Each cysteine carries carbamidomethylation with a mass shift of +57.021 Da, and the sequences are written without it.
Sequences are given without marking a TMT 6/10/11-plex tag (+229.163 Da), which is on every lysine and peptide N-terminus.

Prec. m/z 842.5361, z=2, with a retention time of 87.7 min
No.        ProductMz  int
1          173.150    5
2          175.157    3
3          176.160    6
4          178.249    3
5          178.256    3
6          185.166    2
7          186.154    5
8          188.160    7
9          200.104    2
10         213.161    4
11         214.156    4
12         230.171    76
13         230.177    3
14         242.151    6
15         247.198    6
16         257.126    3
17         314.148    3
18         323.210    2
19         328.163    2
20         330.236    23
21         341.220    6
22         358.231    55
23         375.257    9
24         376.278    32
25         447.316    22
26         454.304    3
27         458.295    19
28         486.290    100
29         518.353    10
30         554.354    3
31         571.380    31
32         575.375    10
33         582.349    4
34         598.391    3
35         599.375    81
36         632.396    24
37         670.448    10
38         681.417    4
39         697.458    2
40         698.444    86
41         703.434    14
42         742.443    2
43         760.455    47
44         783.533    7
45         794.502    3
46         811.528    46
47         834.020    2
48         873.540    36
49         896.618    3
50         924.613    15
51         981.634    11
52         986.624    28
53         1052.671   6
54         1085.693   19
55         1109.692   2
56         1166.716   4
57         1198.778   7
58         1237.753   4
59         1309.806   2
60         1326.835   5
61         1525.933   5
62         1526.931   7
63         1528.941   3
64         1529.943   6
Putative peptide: QQIVILGAGGAAK
Posterior probability: 99%
Mass error: +7.6 ppm
Intensity explained: 91%
Species: Desulfitobacterium hafniense
Measured neutral mass: 1683.058 Da
Fragment matches: 185.166 -> int IV-CO; 200.104 -> int GAA; 213.161 -> int IV; 214.156 -> int QI-CO; 230.171 -> whole tag; 242.151 -> int QI; 257.126 -> int AGGA; 330.236 -> a1; 341.220 -> int QIV; 358.231 -> b1; 376.278 -> y1; 447.316 -> y2; 454.304 -> int QIVI; 458.295 -> a2; 486.290 -> b2; 518.353 -> y3; 571.380 -> a3; 575.375 -> y4; 582.349 -> b3-NH3; 599.375 -> b3; 632.396 -> y5; 670.448 -> a4; 681.417 -> b4-NH3; 698.444 -> b4; 703.434 -> y6; 760.455 -> y7; 783.533 -> a5; 794.502 -> b5-NH3; 811.528 -> b5; 834.020 -> prec-NH3 2+; 873.540 -> y8; 896.618 -> a6; 924.613 -> b6; 981.634 -> b7; 986.624 -> y9; 1052.671 -> b8; 1085.693 -> y10; 1109.692 -> b9; 1166.716 -> b10; 1198.778 -> y11; 1237.753 -> b11; 1309.806 -> y12-NH3; 1326.835 -> y12

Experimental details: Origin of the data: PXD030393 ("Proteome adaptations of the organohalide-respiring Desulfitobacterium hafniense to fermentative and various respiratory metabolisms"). Organism: Desulfitobacterium hafniense DCB-2. Conditions of this sample: strain: DCB-2; material: cells; extract: OFF-Gel peptide fraction; fraction: 12. The proteins had been digested by trypsin. Note that the data were acquired on Orbitrap Fusion Lumos with HCD fragmentation.